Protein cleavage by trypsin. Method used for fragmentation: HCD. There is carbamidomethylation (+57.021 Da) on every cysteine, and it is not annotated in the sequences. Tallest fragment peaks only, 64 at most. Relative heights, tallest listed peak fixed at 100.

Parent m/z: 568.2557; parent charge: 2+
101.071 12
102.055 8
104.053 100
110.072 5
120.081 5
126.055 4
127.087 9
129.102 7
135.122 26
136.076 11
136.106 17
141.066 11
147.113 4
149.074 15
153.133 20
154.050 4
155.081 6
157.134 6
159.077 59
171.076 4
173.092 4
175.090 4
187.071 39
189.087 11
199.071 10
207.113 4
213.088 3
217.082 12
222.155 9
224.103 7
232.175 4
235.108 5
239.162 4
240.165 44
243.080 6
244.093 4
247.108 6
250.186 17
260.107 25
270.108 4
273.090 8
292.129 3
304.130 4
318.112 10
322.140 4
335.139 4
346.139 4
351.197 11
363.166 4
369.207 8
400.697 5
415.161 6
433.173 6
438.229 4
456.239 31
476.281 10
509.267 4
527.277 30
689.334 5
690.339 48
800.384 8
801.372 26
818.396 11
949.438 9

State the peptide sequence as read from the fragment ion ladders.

At charge 2+, a precursor m/z of 568.2557 gives a neutral mass of 1134.497 Da.

The y ladder begins at 19.018 (water plus a proton) and is read from the C-terminus:
y1 153.133: +134.115 = K(+6.02)
y2 240.165: +87.032 = S
y3 369.207: +129.042 = E
y4 456.239: +87.032 = S
y5 527.277: +71.038 = A
y6 690.339: +163.062 = Y
y7 818.396: +128.057 = Q
y8 949.438: +131.042 = M
Subtracting the last y ion from MH+: 186.07 = a gap (could be W, or A + D, or E + G, in either order)

b series read N-terminus first; origin at a proton (1.007):
b 187.071: +186.064 = a gap (could be W, or A + D, or E + G, in either order)
b 318.112: +131.041 = M

From these steps alone: {186.064}MQYASESK(+6).

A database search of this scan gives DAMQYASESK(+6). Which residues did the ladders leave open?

186.064 = DA (calculated 186.064)
Its calculated mass is 1134.496 Da, and the precursor gives 1134.497.

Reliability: 99%
What each peak is: 153.133 y1; 240.165 y2; 369.207 y3; 456.239 y4; 527.277 y5; 690.339 y6; 818.396 y7; 949.438 y8; 187.071 b2; 318.112 b3; 135.122 y1-H2O; 136.106 y1-NH3; 222.155 y2-H2O; 351.197 y3-H2O; 438.229 y4-H2O; 509.267 y5-H2O; 800.384 y7-H2O; 801.372 y7-NH3; 400.697 y7-H2O^2; 159.077 a2; 189.087 internal SE-CO; 199.071 internal SE-H2O; 207.113 internal YA-CO; 217.082 internal SE; 235.108 internal YA; 260.107 internal MQ; 292.129 internal QY; 304.130 internal YAS-H2O; 322.140 internal YAS; 363.166 internal QYA; 101.071 Q immonium; 102.055 E immonium; 104.053 M immonium; 136.076 Y immonium